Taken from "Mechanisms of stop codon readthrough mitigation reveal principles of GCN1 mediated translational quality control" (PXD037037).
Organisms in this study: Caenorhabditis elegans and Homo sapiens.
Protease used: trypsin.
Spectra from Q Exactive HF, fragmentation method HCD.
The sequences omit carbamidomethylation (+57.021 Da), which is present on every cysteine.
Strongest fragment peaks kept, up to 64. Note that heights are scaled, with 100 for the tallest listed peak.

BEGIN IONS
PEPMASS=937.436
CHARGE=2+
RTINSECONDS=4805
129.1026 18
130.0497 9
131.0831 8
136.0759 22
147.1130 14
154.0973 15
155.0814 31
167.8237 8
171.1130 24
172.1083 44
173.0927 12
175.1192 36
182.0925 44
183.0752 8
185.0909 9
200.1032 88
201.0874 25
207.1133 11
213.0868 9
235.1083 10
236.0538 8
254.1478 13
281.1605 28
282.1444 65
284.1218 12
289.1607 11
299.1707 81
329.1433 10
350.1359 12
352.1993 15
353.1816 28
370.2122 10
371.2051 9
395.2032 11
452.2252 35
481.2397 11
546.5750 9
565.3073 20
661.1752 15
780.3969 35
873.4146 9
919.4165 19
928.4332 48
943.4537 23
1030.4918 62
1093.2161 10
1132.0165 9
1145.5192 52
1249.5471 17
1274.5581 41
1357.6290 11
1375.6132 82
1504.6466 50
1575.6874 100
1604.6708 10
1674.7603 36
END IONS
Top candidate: QAVAETEDSYSQLYNR
Conf.: 0.99
Could also be: none in contention
Formula: C79H120N22O31; Theoretical neutral mass: 1872.8490 Da; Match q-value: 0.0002; Taxon: Caenorhabditis elegans; Precursor neutral mass: 1872.857 Da; Order taken from the database: S11-Q12
Explained peaks: 136.0759 [imm Y], 171.1130 [AV internal], 172.1083 [a2], 173.0927 [AE-CO internal], 175.1192 [y1], 182.0925 [b2-H2O], 183.0752 [b2-NH3], 200.1032 [b2], 201.0874 [AE internal], 281.1605 [b3-H2O], 282.1444 [b3-NH3], 289.1607 [y2], 299.1707 [b3], 352.1993 [b4-H2O], 353.1816 [b4-NH3], 370.2122 [b4], 452.2252 [y3], 481.2397 [b5-H2O], 565.3073 [y4], 780.3969 [y6], 873.4146 [y15++], 928.4332 [precursor-H2O++], 943.4537 [y7], 1030.4918 [y8], 1145.5192 [y9], 1274.5581 [y10], 1375.6132 [y11], 1504.6466 [y12], 1575.6874 [y13], 1674.7603 [y14]